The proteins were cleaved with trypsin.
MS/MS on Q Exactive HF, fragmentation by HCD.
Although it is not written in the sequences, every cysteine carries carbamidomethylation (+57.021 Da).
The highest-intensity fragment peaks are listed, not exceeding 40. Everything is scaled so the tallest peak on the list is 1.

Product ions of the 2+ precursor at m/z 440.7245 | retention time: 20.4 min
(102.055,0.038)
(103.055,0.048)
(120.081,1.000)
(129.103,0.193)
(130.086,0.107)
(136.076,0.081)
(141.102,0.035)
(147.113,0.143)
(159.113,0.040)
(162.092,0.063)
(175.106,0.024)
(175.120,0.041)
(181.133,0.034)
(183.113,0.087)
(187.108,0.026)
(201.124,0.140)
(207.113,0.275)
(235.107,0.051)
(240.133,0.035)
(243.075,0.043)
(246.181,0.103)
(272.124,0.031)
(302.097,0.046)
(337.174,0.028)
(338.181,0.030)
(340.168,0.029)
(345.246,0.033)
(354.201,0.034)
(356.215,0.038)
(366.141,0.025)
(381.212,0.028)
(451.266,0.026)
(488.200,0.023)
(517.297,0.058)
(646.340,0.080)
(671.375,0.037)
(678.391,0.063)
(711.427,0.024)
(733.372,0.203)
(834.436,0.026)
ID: FSEGDVVK
Confidence: firm
Formula: C39H61N9O14
Explained intensity: 68%
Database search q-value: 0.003
Neutral mass: 879.434 Da
Ions assigned:
mz,ion
147.11,y1 +K
246.18,y2 +V
345.25,y3 +V
517.30,y5 +GD
646.34,y6 +E
733.37,y7 +S
235.11,b2 +FS
129.10,y1-18
130.09,y1-17
207.11,a2
272.12,internal GDV
302.10,internal EGD
102.06,imm. E
120.08,imm. F